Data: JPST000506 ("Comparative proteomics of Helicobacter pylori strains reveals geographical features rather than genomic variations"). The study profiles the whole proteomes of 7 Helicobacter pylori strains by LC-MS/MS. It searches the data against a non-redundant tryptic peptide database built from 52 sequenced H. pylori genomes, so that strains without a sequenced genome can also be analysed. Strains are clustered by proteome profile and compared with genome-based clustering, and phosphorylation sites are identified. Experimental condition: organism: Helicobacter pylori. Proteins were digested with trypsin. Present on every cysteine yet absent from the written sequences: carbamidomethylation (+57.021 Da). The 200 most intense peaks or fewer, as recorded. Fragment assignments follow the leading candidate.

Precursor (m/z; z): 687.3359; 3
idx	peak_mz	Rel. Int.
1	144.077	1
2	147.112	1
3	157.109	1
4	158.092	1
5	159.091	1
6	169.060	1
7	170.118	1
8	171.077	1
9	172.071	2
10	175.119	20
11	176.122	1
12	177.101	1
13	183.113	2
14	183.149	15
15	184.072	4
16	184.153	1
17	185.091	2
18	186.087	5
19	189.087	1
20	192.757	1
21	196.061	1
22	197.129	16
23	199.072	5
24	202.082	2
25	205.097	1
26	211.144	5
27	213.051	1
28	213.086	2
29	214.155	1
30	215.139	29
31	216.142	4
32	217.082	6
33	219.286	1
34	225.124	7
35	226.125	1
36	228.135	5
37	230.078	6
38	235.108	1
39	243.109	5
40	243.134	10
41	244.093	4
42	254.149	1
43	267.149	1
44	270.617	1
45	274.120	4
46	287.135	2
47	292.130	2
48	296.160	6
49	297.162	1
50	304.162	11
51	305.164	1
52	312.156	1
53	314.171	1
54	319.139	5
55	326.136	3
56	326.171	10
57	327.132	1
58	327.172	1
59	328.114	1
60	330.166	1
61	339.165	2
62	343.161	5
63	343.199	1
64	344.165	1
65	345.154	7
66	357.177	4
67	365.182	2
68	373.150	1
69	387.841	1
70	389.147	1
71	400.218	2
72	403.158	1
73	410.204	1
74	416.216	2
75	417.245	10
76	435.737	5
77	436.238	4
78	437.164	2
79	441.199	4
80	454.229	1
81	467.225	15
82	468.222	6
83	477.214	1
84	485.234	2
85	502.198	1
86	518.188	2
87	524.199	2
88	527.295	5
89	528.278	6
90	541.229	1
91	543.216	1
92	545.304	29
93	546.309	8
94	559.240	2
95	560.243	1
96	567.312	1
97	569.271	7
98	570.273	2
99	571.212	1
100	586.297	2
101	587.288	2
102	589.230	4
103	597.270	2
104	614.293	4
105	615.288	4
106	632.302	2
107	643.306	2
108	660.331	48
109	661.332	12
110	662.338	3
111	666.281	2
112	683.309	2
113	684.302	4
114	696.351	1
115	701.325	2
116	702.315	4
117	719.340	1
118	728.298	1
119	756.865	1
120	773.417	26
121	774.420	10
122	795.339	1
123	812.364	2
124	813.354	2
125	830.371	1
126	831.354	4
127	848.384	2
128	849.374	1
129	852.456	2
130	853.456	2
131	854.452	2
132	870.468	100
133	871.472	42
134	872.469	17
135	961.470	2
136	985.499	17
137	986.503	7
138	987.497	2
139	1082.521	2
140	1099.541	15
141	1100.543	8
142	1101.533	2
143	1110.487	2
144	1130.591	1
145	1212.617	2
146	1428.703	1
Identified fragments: y1 +R (175.119), y2 +E (304.162), y3 +L (417.245), y4 +Q (545.304), y5 +D (660.331), y6 +L (773.417), y7 +P (870.468), y7^2 (435.737), y8 +D (985.499), y9 +N (1099.541), y10 +L (1212.617), y12 +SE (1428.703), b2 +EI (243.134), b3 +A (314.171), b5 +NG (485.234), b6 +F (632.302), b7 +S (719.340), b8 +E (848.384), b9 +L (961.470), y1-18 (157.109), y1-17 (158.092), y2-17 (287.135), y3-17 (400.218), y4-18 (527.295), y4-17 (528.278), y5-17 (643.306), y7-18 (852.456), y9-17 (1082.521), b2-18 (225.124), b3-18 (296.160), b4-18 (410.204), b5-18 (467.225), b6-18 (614.293), b7-18 (701.325), b7-17 (702.315), b8-18 (830.371), b8-17 (831.354), a2 (215.139), internal NG-28 (144.077), internal NG (172.071), internal GF-28 (177.101), internal PL-28 (183.149), internal DP-28 (185.091), internal AN (186.087), internal SE-28 (189.087), internal SE-18 (199.072), internal ND-28 (202.082), internal GF (205.097), internal PL (211.144), internal DP (213.086), internal SE (217.082), internal LN (228.135), internal ND (230.078), internal FS (235.108), internal ANG (243.109), internal DQ (244.093), internal GFS-18 (274.120), internal GFS (292.130), internal SEL-18 (312.156), internal NGF (319.139), internal DPL (326.171), internal NDP (327.132), internal SEL (330.166), internal ELN-18 (339.165), internal LND (343.161), internal ELN (357.177), internal DPLD (441.199), internal PLDQ (454.229), internal PLDQL (567.312), internal PLDQLE (696.351), y1+i (176.122), internal PL-28+i (184.153), a2+i (216.142), b2-18+i (226.125), b3-18+i (297.162), y2+i (305.164), internal DPL+i (327.172), internal LND+i (344.165), y7^2+i (436.238), b5-18+i (468.222), y4+i (546.309), y5+i (661.332), y5+2i (662.338), y6+i (774.420), b8+i (849.374), y7-18+i (853.456), y7-18+2i (854.452), y7+i (871.472), y7+2i (872.469), y8+i (986.503), y8+2i (987.497), y9+i (1100.543), y9+2i (1101.533)
Possible peptides: {"EIANGFSELNDPLDQLER": "secure"}
PTMs: none; Molecular formula: C88H138N24O33; Calculated mass: 2058.9858 Da; Intensity explained: 86%; Backbone bonds with an ion: 15 of 17; Neutral mass: 2058.986 Da